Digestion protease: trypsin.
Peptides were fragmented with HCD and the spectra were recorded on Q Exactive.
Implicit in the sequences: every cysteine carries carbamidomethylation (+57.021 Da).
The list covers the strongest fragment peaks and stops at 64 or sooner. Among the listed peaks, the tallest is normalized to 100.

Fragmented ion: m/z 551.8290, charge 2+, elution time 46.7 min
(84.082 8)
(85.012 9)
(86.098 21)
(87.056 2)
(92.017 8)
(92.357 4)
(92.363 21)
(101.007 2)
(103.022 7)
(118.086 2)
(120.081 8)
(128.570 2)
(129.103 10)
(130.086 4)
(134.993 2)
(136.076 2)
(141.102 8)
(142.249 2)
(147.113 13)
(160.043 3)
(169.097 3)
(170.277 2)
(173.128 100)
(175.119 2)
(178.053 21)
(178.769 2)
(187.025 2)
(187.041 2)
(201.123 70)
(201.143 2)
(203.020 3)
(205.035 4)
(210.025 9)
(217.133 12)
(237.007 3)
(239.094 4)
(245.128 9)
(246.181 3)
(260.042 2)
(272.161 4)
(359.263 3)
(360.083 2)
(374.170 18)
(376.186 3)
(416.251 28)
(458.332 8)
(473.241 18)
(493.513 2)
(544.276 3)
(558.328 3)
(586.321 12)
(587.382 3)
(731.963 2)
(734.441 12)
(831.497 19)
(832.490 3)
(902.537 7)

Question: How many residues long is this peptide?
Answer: Length: 10 residues.

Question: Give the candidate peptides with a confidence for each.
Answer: SLAPFEVLVK
ID confidence: secure
Next best: none close

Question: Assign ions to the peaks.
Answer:
y1 +K	147.11
y2 +V	246.18
y3 +L	359.26
y4 +V	458.33
y5 +E	587.38
y6 +F	734.44
y7 +P	831.50
y7^2	416.25
y8 +A	902.54
b2 +SL	201.12
b3 +A	272.16
y1-H2O	129.10
y1-NH3	130.09
a2	173.13
int AP-CO	141.10
int AP	169.10
int PF-CO	217.13
int PF	245.13
int PFE	374.17
int FEV	376.19
int PFEV	473.24
int PFEVL	586.32
immonium K-NH3	84.08
immonium L/I	86.10
immonium F	120.08

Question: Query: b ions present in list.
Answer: b2 and b3.

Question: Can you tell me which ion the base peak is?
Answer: m/z 173.128 = a2; the first 2 residues (SL), charge 1+, minus CO.

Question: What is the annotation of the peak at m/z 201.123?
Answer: mz=201.123; ion=b2; description=the first 2 residues (SL), charge 1+